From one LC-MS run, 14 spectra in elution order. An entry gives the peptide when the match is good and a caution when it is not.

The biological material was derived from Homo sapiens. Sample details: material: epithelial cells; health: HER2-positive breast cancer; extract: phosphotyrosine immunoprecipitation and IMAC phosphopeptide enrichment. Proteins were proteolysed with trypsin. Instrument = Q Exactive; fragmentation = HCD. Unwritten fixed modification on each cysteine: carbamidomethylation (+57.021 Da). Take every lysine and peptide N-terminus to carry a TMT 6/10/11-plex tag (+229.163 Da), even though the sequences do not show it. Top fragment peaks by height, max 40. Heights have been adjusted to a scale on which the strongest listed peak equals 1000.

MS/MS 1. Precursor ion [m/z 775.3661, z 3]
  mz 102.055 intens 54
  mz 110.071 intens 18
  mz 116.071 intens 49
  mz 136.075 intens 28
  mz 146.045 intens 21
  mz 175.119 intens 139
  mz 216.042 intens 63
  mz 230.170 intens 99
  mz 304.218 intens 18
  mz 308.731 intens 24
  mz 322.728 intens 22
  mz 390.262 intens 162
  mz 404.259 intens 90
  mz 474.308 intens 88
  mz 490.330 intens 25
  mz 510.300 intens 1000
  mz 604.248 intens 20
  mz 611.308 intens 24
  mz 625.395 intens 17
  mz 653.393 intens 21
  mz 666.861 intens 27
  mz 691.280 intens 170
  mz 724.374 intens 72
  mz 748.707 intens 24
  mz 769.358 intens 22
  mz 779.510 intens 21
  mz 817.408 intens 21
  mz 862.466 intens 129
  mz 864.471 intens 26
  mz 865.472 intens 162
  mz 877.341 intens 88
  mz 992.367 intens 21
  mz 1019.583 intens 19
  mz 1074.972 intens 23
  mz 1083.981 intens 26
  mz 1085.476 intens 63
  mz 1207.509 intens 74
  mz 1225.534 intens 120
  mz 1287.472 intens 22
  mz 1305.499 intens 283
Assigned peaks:
mz,ion
175.119,y1 +R
604.248,y4 +SY[Phospho]V
691.280,y5 +S
877.341,y7 +AD
992.367,y8 +D
1305.499,y11 +PSE
322.728,b2 2+ +GK
404.259,b3 2+ +Y
1019.583,b5 +PD
510.300,b5 2+
666.861,b8 2+ +PSE
724.374,b9 2+ +D
817.408,b11 2+ +AD
1287.472,y11-H2O
779.510,a3
769.358,prec-H2O 3+
102.055,imm. E
136.075,imm. Y
216.042,imm. Y(ph)
230.170,whole tag
Candidate peptides:
1) GKYPDPSEDADSSY[Phospho]VR (high, 98%)
Monoisotopic mass: 2323.0775 Da
Protein's organism: Homo sapiens
Observed mass: 2323.076 Da

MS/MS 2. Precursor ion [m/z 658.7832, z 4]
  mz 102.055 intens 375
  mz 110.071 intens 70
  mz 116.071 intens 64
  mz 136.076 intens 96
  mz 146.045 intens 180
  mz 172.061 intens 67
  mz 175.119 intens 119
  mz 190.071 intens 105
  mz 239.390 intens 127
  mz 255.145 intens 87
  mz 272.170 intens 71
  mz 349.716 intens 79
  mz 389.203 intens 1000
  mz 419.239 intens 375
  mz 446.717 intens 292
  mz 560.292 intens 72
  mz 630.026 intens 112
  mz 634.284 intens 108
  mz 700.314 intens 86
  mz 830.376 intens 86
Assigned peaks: none made
Candidate peptides: unidentified
Observed mass: 2631.104 Da

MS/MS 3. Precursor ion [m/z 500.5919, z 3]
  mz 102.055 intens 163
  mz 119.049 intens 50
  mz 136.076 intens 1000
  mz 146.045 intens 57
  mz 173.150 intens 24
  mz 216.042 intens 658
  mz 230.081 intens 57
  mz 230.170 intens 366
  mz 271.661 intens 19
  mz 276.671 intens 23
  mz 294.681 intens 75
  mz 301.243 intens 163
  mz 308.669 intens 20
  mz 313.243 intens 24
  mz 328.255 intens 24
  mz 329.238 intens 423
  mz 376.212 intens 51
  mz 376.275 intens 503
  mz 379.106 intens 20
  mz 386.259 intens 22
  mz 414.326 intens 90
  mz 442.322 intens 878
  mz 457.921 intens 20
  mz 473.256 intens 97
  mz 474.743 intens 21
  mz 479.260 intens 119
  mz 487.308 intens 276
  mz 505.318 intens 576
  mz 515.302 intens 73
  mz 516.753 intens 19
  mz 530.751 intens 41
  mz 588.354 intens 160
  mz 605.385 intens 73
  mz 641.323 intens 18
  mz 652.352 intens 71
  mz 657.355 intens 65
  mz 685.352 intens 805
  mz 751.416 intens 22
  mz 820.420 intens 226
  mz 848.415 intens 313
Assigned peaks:
mz,ion
376.275,y1 +K
505.318,y2 +E
652.352,y3 +M[Oxidation]
329.238,b1 +V
442.322,b2 +L
685.352,b3 +Y[Phospho]
848.415,b4 +Y
487.308,y2-H2O
588.354,y3-CH4SO
751.416,y4-CH4SO
301.243,a1
414.326,a2
657.355,a3
820.420,a4
479.260,prec-CH4SO 3+
102.055,imm. E
136.076,imm. Y
216.042,imm. Y(ph)
230.170,whole tag
Candidate peptides:
1) VLY[Phospho]YM[Oxidation]EK (medium, 80%)
2) VLYY[Phospho]M[Oxidation]EK (very low, 15%)
The fragments leave the site open.
Protein's organism: Homo sapiens
Observed mass: 1498.754 Da

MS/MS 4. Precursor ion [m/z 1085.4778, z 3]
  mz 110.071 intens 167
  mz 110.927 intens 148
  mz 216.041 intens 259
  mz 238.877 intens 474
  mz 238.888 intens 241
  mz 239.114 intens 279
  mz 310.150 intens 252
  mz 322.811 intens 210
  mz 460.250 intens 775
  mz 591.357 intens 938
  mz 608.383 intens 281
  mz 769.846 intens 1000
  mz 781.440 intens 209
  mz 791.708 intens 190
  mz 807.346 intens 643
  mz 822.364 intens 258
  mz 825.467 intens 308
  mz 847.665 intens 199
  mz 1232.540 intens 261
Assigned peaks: none made
Candidate peptides: unidentified
Observed mass: 3253.412 Da

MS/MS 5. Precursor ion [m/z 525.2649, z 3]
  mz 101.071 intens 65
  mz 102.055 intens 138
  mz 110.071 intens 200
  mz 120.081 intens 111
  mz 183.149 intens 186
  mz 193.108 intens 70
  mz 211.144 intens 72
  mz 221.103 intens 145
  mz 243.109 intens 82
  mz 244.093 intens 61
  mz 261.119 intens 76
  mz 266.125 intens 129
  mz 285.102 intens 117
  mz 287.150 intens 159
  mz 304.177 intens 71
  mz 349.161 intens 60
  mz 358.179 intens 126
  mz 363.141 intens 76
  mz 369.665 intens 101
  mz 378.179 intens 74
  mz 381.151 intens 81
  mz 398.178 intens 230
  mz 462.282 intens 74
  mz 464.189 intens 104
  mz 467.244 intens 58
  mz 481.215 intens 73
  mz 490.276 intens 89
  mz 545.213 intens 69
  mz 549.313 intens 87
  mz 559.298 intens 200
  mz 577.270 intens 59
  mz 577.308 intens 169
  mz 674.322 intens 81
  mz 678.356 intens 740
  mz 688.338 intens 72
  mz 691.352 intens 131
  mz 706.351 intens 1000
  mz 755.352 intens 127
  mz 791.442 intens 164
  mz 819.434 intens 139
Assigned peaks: none made
Candidate peptides: unidentified
Observed mass: 1572.773 Da

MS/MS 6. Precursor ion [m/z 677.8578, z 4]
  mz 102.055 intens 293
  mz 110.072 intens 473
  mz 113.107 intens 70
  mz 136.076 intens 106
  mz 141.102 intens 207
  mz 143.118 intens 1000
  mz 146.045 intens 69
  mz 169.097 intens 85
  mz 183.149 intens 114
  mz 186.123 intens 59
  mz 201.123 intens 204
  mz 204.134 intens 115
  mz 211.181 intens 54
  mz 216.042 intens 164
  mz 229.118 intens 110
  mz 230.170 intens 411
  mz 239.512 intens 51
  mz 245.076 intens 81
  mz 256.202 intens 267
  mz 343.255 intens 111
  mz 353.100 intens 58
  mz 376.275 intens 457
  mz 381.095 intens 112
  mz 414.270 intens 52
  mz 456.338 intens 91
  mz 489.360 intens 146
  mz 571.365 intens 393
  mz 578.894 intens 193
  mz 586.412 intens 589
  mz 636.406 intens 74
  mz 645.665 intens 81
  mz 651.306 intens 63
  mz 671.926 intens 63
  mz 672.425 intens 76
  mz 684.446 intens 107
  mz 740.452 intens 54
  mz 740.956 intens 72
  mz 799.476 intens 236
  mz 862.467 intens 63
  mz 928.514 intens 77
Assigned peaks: none made
Candidate peptides: none found
Observed mass: 2707.402 Da

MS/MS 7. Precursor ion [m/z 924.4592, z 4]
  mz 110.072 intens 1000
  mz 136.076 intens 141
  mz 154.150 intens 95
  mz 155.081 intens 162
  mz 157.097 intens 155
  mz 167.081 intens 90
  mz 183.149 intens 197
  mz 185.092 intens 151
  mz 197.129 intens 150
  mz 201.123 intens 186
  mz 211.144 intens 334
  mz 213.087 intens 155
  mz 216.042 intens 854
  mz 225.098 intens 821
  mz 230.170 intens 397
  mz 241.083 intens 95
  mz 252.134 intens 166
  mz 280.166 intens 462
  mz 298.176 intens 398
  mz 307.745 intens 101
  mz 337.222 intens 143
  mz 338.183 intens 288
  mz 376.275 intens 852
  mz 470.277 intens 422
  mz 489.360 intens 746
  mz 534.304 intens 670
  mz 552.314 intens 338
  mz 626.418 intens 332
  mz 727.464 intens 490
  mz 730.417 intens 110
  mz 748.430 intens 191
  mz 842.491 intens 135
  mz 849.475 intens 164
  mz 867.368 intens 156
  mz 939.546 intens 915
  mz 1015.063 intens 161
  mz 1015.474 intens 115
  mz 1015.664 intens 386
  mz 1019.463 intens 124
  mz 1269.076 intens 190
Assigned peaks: none made
Candidate peptides: not identified
Observed mass: 3693.808 Da

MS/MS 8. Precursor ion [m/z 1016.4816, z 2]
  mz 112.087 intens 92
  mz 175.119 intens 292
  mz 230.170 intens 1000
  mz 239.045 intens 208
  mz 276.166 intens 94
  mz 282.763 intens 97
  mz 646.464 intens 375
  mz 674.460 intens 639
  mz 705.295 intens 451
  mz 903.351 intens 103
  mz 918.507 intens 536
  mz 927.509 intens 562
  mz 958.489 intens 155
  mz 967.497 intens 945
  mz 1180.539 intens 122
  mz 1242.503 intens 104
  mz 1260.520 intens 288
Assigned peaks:
mz,ion
175.119,y1 +R
276.166,y2 +T
705.295,y5 +Y[Phospho]VS
674.460,b2 +SK
903.351,y7-H3PO4
1260.520,y10-H3PO4
646.464,a2
967.497,prec-H3PO4 2+
112.087,imm. R-NH3
230.170,whole tag
Candidate peptides:
1) SKPPYT[Phospho]DY[Phospho]VSTR (low, 60%)
2) SKPPY[Phospho]TDY[Phospho]VSTR (very low, 10%)
3) SKPPY[Phospho]TDYVS[Phospho]TR (very low, 5%)
The fragments leave the site open.
Observed mass: 2030.949 Da

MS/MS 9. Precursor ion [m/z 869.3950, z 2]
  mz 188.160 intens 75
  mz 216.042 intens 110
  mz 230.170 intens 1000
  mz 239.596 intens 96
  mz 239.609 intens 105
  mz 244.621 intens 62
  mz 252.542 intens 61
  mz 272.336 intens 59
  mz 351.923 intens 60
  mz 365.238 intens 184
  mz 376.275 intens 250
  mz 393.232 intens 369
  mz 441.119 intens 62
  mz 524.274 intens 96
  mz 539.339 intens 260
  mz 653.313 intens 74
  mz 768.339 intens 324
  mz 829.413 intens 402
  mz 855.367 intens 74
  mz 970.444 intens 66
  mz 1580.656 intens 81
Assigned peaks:
mz,ion
376.275,y1 +K
539.339,y2 +Y
970.444,y5 +STY[Phospho]
393.232,b1 +Y
524.274,b2 +M
653.313,b3 +E
768.339,b4 +D
855.367,b5 +S
365.238,a1
216.042,imm. Y(ph)
230.170,whole tag
Candidate peptides:
1) YMEDSTY[Phospho]YK (fairly high, 90%)
Monoisotopic mass: 1736.7774 Da
Protein's organism: Homo sapiens
Observed mass: 1736.775 Da

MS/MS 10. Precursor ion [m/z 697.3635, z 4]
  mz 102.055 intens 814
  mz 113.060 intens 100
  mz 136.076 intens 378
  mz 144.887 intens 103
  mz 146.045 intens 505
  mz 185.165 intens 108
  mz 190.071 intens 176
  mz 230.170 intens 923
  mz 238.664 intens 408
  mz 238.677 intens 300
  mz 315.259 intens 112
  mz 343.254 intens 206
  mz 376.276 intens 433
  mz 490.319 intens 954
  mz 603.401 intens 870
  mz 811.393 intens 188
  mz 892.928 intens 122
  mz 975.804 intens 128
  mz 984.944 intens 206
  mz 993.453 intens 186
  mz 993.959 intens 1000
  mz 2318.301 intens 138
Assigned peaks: none made
Candidate peptides: unassigned
Observed mass: 2785.425 Da

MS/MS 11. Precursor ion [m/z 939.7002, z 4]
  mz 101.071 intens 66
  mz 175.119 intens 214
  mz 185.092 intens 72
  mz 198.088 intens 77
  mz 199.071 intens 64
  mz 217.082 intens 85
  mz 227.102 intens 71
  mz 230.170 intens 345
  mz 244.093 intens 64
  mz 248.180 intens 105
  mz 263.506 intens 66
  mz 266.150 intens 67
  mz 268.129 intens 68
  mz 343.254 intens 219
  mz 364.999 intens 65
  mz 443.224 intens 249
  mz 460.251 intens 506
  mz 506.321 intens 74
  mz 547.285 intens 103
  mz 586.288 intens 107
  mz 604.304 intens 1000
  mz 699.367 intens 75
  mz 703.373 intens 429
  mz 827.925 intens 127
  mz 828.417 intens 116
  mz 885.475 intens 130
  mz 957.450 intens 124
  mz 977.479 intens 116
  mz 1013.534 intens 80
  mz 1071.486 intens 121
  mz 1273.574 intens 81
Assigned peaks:
mz,ion
175.119,y1 +R
460.251,y4 +PST
547.285,y5 +S
604.304,y6 +G
703.373,y7 +V
343.254,b1 +I
586.288,b2 +Y[Phospho]
699.367,b3 +L
828.417,b4 +E
957.450,b5 +E
1071.486,b6 +N
827.925,b9 2+ +PEK
443.224,y4-NH3
885.475,y9-H3PO4
1013.534,y10-H3PO4
977.479,b12-H2O 2+
185.092,int. SP
199.071,int. SE-H2O
217.082,int. SE
227.102,int. PE
244.093,int. EN
101.071,imm. Q
230.170,whole tag
Candidate peptides:
1) IY[Phospho]LEENPEKSETIQDTDTQS[Phospho]LVGSPSTR (medium, 80%)
2) IY[Phospho]LEENPEKS[Phospho]ETIQDTDTQSLVGSPSTR (very low, 5%)
3) IY[Phospho]LEENPEKSET[Phospho]IQDTDTQSLVGSPSTR (very low, 5%)
The fragments leave the site open.
Protein's organism: Homo sapiens
Observed mass: 3754.772 Da

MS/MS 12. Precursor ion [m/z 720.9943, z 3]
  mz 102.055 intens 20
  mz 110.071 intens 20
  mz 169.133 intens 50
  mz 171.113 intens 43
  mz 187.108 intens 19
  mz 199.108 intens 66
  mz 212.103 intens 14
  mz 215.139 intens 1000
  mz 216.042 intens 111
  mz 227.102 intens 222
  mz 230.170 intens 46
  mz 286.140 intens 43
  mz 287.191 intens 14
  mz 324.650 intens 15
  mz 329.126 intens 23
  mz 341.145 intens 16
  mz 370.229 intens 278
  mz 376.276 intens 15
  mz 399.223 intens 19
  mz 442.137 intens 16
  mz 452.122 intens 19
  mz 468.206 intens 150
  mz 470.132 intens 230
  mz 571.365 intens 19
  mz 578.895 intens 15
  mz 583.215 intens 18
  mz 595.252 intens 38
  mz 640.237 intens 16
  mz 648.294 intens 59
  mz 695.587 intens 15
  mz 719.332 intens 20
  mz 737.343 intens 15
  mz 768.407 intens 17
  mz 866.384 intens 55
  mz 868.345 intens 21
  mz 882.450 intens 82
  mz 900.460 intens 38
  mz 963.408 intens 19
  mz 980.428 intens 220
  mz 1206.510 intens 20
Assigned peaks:
mz,ion
215.139,y2 +PV
287.191,b1 +G
468.206,b2 +T[Phospho]
737.343,b5 +PTA
866.384,b6 +E
980.428,b7 +N
370.229,b2-H3PO4
648.294,b4-H2O
719.332,b5-H2O
768.407,b6-H3PO4
882.450,b7-H3PO4
963.408,b7-NH3
171.113,int. LG
199.108,int. PT
212.103,int. NP
227.102,int. PE
286.140,int. GLD
341.145,int. ENP
399.223,int. LGLD
452.122,int. PEY[Phospho]-H2O
470.132,int. PEY[Phospho]
583.215,int. PEY[Phospho]L
640.237,int. PEY[Phospho]LG
102.055,imm. E
216.042,imm. Y(ph)
230.170,whole tag
Candidate peptides:
1) GT[Phospho]PTAENPEY[Phospho]LGLDVPV (fairly high, 90%)
Monoisotopic mass: 2159.9632 Da
Protein's organism: Homo sapiens
Observed mass: 2159.961 Da

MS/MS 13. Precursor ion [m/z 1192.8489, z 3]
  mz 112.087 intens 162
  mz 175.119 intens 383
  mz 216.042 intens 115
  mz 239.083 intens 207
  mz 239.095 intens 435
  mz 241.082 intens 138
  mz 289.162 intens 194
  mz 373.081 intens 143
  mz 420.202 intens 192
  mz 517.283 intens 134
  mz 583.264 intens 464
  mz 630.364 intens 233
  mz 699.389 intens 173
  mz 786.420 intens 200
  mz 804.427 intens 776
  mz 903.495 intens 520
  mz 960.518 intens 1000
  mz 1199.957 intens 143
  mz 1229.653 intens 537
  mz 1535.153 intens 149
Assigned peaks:
mz,ion
175.119,y1 +R
289.162,y2 +N
420.202,y3 +M
583.264,y4 +Y
517.283,b3 +EGT
630.364,b4 +L
804.427,b6 +SS
903.495,b7 +V
960.518,b8 +G
1199.957,y19-H2O 2+
699.389,b5-H2O
786.420,b6-H2O
1229.653,b11-H2O
373.081,int. EY[Phospho]
112.087,imm. R-NH3
216.042,imm. Y(ph)
Candidate peptides:
1) EGTLSSVGLSSVLGTEEEDEDEEY[Phospho]EYMNR (low, 40%)
2) EGTLSSVGLS[Phospho]SVLGTEEEDEDEEYEYMNR (very low, 20%)
3) EGTLSSVGLSS[Phospho]VLGTEEEDEDEEYEYMNR (very low, 15%)
4) EGTLSSVGLSSVLGT[Phospho]EEEDEDEEYEYMNR (very low, 10%)
The fragments leave the site open.
Protein's organism: Homo sapiens
Observed mass: 3575.525 Da

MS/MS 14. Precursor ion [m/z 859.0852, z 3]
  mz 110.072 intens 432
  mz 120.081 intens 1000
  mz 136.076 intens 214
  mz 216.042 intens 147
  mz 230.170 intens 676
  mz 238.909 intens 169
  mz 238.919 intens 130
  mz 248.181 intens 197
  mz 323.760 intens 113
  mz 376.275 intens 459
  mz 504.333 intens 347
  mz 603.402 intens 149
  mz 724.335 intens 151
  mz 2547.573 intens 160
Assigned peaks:
mz,ion
376.275,y1 +K
504.333,y2 +Q
120.081,imm. F
136.076,imm. Y
230.170,whole tag
Candidate peptides:
1) YQES[Phospho]QEPLNEVNSFPQK (very low, 20%)
2) Y[Phospho]QESQEPLNEVNSFPQK (very low, 15%)
3) YQESQEPLNEVNS[Phospho]FPQK (very low, 5%)
The fragments leave the site open.
Observed mass: 2574.234 Da